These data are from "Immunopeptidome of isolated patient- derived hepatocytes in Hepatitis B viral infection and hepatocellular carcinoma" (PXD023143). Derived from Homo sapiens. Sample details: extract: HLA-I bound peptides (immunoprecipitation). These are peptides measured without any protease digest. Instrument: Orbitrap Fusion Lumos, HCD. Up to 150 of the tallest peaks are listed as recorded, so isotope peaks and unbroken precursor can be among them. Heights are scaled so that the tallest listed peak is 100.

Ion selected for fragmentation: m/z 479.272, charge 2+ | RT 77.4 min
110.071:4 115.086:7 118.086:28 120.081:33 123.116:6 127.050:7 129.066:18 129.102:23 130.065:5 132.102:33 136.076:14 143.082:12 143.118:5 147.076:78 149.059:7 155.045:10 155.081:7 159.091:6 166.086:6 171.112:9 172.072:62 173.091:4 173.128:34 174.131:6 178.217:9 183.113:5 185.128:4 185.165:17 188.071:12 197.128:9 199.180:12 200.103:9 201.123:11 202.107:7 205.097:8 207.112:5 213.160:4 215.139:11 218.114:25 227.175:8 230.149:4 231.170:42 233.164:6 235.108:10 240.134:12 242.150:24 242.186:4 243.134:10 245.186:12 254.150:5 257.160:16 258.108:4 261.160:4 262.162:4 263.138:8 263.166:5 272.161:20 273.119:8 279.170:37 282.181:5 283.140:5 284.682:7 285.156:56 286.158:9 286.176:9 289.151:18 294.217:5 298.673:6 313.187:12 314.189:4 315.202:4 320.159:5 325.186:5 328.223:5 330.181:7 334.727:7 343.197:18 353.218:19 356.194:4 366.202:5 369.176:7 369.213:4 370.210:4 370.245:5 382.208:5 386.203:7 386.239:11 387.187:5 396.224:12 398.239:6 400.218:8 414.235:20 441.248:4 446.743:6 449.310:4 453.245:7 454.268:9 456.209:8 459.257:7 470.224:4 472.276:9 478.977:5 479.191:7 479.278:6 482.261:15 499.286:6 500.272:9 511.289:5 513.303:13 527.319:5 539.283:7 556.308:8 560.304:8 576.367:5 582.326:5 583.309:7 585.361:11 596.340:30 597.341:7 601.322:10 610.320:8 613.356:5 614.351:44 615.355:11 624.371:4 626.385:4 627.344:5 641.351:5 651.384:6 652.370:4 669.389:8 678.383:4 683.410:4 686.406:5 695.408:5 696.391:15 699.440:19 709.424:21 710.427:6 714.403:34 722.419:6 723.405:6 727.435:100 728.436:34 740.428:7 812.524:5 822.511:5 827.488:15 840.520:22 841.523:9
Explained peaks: 147.076 = y2; 218.114 = y3; 289.151 = y4; 459.257 = y6; 560.304 = y7; 172.072 = b2; 285.156 = b3; 398.239 = b4; 499.286 = b5; 556.308 = b6; 669.389 = b7; 740.428 = b8; 129.066 = y2-H2O; 200.103 = y3-H2O; 155.045 = b2-NH3; 482.261 = b5-NH3; 539.283 = b6-NH3; 651.384 = b7-H2O; 652.370 = b7-NH3; 722.419 = b8-H2O; 723.405 = b8-NH3; 257.160 = a3; 370.245 = a4; 242.150 = GLA internal; 254.150 = ITG-H2O internal; 272.161 = ITG internal; 313.187 = GLAA internal; 328.223 = LIT internal; 343.197 = TGLA internal; 286.158 = b3 iso1; 314.189 = GLAA internal iso1
Best match: GNLITGLAAGA
Conf.: 0.99
Formula: C41H72N12O14
Backbone bonds with an ion: 8 of 10
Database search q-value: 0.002
Species: Homo sapiens